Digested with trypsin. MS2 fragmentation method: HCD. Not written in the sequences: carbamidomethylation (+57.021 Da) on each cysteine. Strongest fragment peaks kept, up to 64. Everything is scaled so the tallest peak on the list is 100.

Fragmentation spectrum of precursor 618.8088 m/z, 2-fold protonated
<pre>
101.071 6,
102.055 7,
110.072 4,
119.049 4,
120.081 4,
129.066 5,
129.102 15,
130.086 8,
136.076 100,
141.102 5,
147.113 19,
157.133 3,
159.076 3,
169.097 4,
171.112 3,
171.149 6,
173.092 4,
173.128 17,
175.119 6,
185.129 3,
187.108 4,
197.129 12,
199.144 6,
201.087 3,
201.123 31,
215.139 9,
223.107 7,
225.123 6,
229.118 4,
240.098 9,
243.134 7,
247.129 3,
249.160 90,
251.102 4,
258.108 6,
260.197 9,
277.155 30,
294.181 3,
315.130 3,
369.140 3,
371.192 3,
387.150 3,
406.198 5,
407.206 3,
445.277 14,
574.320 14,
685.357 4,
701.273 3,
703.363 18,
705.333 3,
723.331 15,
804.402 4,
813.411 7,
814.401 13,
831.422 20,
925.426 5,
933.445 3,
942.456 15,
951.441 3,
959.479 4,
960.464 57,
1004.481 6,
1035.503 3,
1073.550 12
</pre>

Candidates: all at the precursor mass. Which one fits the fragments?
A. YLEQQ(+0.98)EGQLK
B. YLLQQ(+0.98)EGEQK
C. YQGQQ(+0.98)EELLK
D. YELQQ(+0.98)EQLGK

YLEQQ(+0.98)EGQLK (A).

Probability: 99%
Annotated peaks: y1 +K 147.11, y2 +L 260.20, y4 +GQ 445.28, y5 +E 574.32, y6 +Q(+0.98) 703.36, y7 +Q 831.42, y8 +E 960.46, y9 +L 1073.55, b2 +YL 277.16, b3 +E 406.20, y1-H2O 129.10, y1-NH3 130.09, y6-H2O 685.36, y7-H2O 813.41, y7-NH3 814.40, y7-H2O(2+) 407.21, y8-H2O 942.46, a2 249.16, LE-CO internal 215.14, LE-H2O internal 225.12, EQ-H2O internal 240.10, LE internal 243.13, EQ internal 258.11, EGQ internal 315.13, EQQ(+0.98)-H2O internal 369.14, LEQ internal 371.19, EQQ(+0.98) internal 387.15, imm Q 101.07, imm E 102.06, imm Y 136.08